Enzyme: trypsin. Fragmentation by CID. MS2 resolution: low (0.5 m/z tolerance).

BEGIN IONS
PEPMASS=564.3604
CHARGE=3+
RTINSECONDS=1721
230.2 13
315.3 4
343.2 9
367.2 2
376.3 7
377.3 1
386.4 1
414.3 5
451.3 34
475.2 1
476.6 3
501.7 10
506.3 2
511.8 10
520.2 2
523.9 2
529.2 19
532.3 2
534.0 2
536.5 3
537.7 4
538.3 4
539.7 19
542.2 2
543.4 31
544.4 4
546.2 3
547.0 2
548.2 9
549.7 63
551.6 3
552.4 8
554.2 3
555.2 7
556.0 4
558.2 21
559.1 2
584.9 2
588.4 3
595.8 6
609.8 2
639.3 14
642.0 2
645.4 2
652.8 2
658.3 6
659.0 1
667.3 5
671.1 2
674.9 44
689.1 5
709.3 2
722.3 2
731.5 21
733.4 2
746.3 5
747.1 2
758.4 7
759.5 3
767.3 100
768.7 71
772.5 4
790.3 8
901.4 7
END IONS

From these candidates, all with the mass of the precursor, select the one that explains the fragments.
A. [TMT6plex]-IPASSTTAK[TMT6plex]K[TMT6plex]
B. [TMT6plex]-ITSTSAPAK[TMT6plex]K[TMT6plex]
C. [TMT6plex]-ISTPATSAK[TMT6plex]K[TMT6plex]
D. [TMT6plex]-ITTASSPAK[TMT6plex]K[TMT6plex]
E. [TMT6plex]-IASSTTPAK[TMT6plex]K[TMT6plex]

The answer is [TMT6plex]-IASSTTPAK[TMT6plex]K[TMT6plex], option E. Matched b and y ions stand at 8 for A, 9 for B, 7 for C, 10 for D and 16 for E.

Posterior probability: 99%
Interpreted peaks:
315.3,a1
343.2,b1
376.3,y1
377.3,y1 iso1
414.3,b2
451.3,y4++
501.7,y5++
543.4,y6-H2O++
552.4,y6++
588.4,b4
595.8,y7++
639.3,y8++
674.9,y9++
772.5,b6-H2O
790.3,b6